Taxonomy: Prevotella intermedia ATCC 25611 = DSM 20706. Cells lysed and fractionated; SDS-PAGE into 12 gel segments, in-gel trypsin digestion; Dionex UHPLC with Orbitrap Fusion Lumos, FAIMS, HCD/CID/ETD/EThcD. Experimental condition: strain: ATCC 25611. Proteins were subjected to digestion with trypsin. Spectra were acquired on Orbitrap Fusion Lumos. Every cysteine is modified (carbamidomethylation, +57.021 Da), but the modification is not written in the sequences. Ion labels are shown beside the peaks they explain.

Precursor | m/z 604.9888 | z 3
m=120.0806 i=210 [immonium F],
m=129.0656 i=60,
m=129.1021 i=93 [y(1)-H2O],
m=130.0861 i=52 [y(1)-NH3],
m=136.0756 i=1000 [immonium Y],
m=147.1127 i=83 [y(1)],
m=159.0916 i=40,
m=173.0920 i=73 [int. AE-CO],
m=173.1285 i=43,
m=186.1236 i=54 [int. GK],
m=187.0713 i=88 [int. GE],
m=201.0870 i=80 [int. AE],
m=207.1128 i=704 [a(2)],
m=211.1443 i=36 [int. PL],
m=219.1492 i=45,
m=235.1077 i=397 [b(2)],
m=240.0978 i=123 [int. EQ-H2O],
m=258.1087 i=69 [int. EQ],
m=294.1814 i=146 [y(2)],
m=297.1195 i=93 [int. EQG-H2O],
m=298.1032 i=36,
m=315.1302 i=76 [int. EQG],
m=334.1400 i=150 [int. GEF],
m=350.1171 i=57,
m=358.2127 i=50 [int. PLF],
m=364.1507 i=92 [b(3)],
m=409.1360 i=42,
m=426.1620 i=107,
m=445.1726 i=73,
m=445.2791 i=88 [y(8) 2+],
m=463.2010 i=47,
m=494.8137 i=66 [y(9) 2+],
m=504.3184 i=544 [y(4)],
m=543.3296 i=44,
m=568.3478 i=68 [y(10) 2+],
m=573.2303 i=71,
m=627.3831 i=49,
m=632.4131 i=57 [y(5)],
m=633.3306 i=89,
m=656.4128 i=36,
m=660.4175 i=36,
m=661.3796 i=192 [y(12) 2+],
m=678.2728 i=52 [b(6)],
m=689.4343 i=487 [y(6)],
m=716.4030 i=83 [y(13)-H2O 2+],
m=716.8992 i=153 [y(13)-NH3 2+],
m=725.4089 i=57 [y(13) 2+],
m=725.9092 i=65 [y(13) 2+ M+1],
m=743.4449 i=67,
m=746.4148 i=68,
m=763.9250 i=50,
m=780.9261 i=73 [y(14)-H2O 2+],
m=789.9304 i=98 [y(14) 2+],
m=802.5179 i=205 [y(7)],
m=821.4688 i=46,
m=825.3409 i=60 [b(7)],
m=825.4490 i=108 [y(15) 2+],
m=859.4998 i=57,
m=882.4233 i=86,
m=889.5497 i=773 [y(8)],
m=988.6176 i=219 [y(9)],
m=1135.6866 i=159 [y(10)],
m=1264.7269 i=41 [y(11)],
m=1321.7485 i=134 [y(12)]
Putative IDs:
1. YAEQGEFVSIGKPLFK, probability 0.99
PTMs: none
Elemental formula: C86H129N19O24
Monoisotopic mass: 1811.9458 Da
Mass error: -0.7 ppm
Cleavages seen: 14 of 15